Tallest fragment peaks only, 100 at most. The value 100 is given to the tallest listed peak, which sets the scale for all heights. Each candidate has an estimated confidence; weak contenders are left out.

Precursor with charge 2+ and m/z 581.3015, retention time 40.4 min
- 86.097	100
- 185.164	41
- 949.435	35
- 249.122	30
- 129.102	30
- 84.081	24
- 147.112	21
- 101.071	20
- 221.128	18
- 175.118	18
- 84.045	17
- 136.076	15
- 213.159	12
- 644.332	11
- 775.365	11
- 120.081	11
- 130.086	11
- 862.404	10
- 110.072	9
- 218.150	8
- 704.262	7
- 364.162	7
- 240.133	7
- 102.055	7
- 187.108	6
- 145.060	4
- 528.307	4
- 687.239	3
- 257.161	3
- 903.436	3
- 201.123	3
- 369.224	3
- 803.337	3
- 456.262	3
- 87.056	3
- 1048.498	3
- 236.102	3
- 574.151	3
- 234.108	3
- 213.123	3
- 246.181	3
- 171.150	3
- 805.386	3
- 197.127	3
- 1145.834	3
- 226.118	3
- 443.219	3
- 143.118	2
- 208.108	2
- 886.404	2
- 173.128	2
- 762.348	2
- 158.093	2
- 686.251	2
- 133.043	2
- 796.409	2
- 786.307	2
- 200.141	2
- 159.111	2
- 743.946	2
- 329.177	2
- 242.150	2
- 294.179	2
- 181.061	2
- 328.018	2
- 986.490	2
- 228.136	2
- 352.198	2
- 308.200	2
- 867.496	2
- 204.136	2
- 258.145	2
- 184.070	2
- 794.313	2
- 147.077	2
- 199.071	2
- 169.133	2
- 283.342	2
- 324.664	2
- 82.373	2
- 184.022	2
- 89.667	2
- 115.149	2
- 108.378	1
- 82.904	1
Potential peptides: {"IVSGGC(cam)DNLVK": "99%"}
Modifications: carbamidomethylation on C6
Monoisotopic mass: 1160.5860 Da
Precursor mass error: +2.1 ppm
Protein: Protein SEC13 homolog (MEDL_20818, A0A8S3RND2)
Position in protein: 180-190
Measured neutral mass: 1160.588 Da
Fragment matches:
- y1, 147.112
- y2, 246.181
- y7, 805.386
- y8, 862.404
- y9, 949.435
- y10, 1048.498
- b2, 213.159
- b8, 803.337
- y1-H2O, 129.102
- y1-NH3, 130.086
- b8-NH3, 786.307
- a2, 185.164
- imm. K-NH3, 84.081
- imm. L/I, 86.097
- imm. N, 87.056
- imm. C(cam), 133.043

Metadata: In terms of species, the sample is from Mytilus edulis. Sample conditions: material: digestive gland mitochondria; extract: phosphoprotein enrichment; treatment: normoxic control. Proteolytic enzyme: trypsin. What were the spectra measured on? Q Exactive.